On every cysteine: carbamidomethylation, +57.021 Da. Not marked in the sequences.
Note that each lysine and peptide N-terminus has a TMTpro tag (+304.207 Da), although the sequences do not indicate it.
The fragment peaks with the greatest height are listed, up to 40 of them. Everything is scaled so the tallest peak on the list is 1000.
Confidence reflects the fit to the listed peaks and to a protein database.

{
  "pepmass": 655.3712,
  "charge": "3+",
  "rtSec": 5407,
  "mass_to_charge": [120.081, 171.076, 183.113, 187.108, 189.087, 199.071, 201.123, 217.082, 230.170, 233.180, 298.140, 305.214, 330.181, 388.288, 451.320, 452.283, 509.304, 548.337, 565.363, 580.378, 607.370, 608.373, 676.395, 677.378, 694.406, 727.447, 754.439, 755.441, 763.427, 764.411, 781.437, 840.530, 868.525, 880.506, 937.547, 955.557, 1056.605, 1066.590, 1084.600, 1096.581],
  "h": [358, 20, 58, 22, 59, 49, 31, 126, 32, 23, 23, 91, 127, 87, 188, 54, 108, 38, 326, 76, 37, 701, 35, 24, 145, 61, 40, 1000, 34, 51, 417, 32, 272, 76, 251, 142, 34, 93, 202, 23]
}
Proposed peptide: FGVFLSEVSENK [firm, 99%]
Formula: C78[13C]14H144N16[15N]4O26; Calculated mass: 1963.0912 Da; Mass error: +0.3 ppm; Intensity explained: 93%; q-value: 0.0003; Organism: Rattus norvegicus; Measured neutral mass: 1963.092 Da
Matched peaks:
- Imm-F, 120.08
- internal LS-H2O, 183.11
- internal VS, 187.11
- internal SE-CO, 189.09
- internal SE-H2O, 199.07
- internal LS, 201.12
- internal SE, 217.08
- cleaved tag, 305.21
- y1, 451.32
- b1, 452.28
- b2, 509.30
- y2-NH3, 548.34
- y2, 565.36
- a3, 580.38
- b3, 608.37
- y3-H2O, 676.40
- y3-NH3, 677.38
- y3, 694.41
- a4, 727.45
- b4, 755.44
- y4-H2O, 763.43
- y4-NH3, 764.41
- y4, 781.44
- a5, 840.53
- b5, 868.53
- y5, 880.51
- b6-H2O, 937.55
- b6, 955.56
- a7, 1056.61
- b7-H2O, 1066.59
- b7, 1084.60
- y7, 1096.58

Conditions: Organism(s): Rattus norvegicus. The sample: material: hippocampus; time: aged (70 weeks old at start); tmt mix: ethanol gavage and water gavage rats; fraction: 13. The proteins were cleaved with trypsin. Data acquired on Q Exactive HF.